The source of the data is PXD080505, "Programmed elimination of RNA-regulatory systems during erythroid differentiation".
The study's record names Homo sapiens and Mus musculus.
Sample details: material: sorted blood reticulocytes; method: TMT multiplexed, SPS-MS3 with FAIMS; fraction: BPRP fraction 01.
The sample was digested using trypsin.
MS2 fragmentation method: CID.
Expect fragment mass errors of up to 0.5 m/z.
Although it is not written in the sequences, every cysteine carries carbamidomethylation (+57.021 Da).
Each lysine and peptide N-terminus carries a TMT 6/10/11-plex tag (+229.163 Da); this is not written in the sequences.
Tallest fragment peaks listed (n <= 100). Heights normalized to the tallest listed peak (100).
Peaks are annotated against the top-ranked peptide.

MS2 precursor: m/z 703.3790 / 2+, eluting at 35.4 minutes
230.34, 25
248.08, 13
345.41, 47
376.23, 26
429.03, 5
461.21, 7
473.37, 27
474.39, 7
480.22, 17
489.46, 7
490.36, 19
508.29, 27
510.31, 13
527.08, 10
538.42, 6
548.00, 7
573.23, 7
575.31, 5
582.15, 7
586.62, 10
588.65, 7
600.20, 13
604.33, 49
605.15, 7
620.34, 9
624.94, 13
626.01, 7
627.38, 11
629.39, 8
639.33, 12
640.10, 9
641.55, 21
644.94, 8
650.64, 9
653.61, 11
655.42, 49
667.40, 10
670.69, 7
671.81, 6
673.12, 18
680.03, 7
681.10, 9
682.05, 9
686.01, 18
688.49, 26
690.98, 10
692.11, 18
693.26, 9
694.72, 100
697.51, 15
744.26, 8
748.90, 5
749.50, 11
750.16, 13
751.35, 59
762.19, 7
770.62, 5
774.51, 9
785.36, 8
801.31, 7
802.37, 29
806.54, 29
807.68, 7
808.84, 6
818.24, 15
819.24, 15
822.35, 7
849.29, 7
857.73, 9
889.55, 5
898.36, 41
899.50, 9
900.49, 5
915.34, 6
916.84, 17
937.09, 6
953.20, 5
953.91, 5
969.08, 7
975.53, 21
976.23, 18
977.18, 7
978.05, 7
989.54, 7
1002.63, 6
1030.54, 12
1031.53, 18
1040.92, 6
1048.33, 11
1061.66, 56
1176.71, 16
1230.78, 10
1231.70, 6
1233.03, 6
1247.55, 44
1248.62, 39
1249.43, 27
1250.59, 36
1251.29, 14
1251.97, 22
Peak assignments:
ion	m/z
b1	345.41
y1	376.23
y2-NH3	473.37
y2-NH3 isotope	474.39
a2	480.22
y2	490.36
b2	508.29
y3	604.33
y3 isotope	605.15
a3	627.38
b3	655.42
prec-H2O 2+	694.72
y4	751.35
b4	802.37
y5	898.36
y5 isotope	899.50
b6	1030.54
y6	1061.66
Possible identities:
- DYFFNNK [99%]
PTMs: only the fixed ones
Elemental formula: C61[13C]8H98N12[15N]2O17
Error: -0.6 ppm
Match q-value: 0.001
Neutral mass: 1404.743 Da
Order taken from the database: none